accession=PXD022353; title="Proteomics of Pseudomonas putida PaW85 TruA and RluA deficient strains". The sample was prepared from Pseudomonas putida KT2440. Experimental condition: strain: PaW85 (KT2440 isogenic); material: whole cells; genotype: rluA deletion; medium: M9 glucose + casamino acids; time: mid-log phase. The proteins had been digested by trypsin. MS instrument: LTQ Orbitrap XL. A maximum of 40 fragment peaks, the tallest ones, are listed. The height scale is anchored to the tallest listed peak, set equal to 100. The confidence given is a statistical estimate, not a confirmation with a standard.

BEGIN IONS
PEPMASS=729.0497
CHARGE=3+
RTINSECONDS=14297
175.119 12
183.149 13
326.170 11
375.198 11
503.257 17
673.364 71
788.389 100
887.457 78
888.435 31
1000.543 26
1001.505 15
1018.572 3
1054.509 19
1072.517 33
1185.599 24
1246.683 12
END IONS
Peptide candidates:
* VGTTGEDIDLALLVDGLQAER (0.85)
* VGTTGEEVDLALLVDGLQAER (0.05)
Theoretical neutral mass: 2184.1274 Da
Error: -0.1 ppm
Cleavages seen: 8 of 20
Observed mass: 2184.127 Da
Residues the ladder does not order: V1-A11, G16-L17, A19-E20
Assignments (top candidate):
175.119,y(1) +R
375.198,y(3) +AE
503.257,y(4) +Q
673.364,y(6) +GL
788.389,y(7) +D
887.457,y(8) +V
1000.543,y(9) +L
1072.517,b(11)
1185.599,b(12) +L
1054.509,b(11)-H2O